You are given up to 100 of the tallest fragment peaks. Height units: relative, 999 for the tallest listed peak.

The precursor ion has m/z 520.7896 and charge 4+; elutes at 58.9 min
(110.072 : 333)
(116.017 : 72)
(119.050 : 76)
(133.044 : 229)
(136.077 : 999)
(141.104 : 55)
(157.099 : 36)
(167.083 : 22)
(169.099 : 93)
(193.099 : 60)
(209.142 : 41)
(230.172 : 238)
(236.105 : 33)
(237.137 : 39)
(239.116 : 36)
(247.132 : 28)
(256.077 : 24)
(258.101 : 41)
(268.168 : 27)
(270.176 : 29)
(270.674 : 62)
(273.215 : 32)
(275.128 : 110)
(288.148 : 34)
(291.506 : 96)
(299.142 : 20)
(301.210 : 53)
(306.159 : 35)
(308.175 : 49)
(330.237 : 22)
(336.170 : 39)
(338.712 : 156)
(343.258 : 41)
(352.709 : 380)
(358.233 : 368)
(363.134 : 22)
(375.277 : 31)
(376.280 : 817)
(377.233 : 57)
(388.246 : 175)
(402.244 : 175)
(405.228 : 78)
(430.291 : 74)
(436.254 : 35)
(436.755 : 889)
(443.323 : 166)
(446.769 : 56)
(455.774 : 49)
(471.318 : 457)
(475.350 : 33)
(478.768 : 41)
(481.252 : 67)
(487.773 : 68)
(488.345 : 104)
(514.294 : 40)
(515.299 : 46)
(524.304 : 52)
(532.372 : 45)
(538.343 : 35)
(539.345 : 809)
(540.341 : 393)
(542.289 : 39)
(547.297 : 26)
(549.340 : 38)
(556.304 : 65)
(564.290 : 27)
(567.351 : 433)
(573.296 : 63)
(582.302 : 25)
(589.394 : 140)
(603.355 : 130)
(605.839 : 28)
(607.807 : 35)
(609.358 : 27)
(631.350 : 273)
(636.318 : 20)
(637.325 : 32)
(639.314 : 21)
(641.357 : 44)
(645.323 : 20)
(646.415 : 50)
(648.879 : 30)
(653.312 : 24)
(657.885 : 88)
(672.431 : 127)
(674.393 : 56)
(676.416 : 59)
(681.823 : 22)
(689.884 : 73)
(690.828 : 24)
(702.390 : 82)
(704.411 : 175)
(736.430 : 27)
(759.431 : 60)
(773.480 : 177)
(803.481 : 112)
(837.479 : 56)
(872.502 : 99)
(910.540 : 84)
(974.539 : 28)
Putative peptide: [TMT6plex]-AGLC[Carbamidomethyl]APAVHHTM[Oxidation]GGVK[TMT6plex], 99%
Mods: a TMT 6/10/11-plex tag on the N-terminus, carbamidomethylation on C4, oxidation on M12 and a TMT 6/10/11-plex tag on K16
Calculated mass: 2079.1123 Da
Share of listed intensity explained: 40%
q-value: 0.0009
Taxon: Desulfitobacterium hafniense
Precursor neutral mass: 2079.129 Da
Explained peaks: {"110.072": "Imm-H", "133.044": "Imm-C(cam)", "230.172": "whole tag", "268.168": "int. PAV", "273.215": "a1", "301.210": "b1", "308.175": "int. AVH", "330.237": "a2", "358.233": "b2", "376.280": "y1", "405.228": "int. PAVH", "443.323": "a3", "455.774": "y7-CH4SO²⁺", "471.318": "b3", "475.350": "y2", "478.768": "y7-H2O²⁺", "487.773": "y7²⁺", "524.304": "y8-CH4SO²⁺", "532.372": "y3", "542.289": "int. PAVHH", "547.297": "y8-H2O²⁺", "556.304": "y8²⁺", "589.394": "y4", "603.355": "a4", "605.839": "y9²⁺", "609.358": "y10-CH4SO²⁺", "631.350": "b4", "641.357": "y10²⁺", "657.885": "y11-CH4SO²⁺", "672.431": "y5-CH4SO", "674.393": "a5", "689.884": "y11²⁺", "702.390": "b5", "736.430": "y5", "773.480": "y6-CH4SO", "837.479": "y6", "910.540": "y7-CH4SO", "974.539": "y7"}

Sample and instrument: The sample was obtained from Desulfitobacterium hafniense DCB-2. Conditions of this sample: strain: DCB-2; material: cells; extract: OFF-Gel peptide fraction; fraction: 12. Proteolysis: trypsin. Precursors were fragmented using HCD; instrument: Orbitrap Fusion Lumos.